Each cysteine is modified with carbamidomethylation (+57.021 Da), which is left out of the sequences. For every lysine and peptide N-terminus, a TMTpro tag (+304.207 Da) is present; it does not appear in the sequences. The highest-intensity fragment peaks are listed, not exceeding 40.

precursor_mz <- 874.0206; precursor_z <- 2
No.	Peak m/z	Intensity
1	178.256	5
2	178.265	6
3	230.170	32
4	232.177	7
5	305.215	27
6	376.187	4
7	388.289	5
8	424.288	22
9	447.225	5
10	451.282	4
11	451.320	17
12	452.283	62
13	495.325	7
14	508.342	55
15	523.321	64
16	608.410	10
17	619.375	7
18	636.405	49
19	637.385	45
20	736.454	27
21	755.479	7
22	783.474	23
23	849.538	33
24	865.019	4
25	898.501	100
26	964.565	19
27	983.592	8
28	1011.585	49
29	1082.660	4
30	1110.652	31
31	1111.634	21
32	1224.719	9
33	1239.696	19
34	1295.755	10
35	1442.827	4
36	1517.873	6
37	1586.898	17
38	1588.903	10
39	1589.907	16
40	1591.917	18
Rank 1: FALFDLVEGK
Reliability: almost certain
Elemental formula: C71[13C]14H133N13[15N]4O21; Precursor mass error: +3.1 ppm; Explained intensity: 85%; Protein: Myomesin-1 (Myom1, Q62234); Residues: 677-686; Precursor neutral mass: 1746.027 Da
Fragment assignments: 305.215 tag ion; 376.187 internal LFD; 424.288 a1; 447.225 internal ALFD; 451.320 y1; 452.283 b1; 495.325 a2; 508.342 y2; 523.321 b2; 608.410 a3; 619.375 y3-H2O; 636.405 b3; 637.385 y3; 736.454 y4; 755.479 a4; 783.474 b4; 849.538 y5; 865.019 p-H2O^2+; 898.501 b5; 964.565 y6; 983.592 a6; 1011.585 b6; 1082.660 a7; 1110.652 b7; 1111.634 y7; 1224.719 y8; 1239.696 b8; 1295.755 y9

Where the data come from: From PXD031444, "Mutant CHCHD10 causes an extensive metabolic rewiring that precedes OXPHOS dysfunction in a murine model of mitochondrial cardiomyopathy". Species of origin: Mus musculus. Recorded for this sample: material: heart. Proteolytic enzyme: trypsin. The instrument was Orbitrap Fusion Lumos, and the fragmentation method was HCD.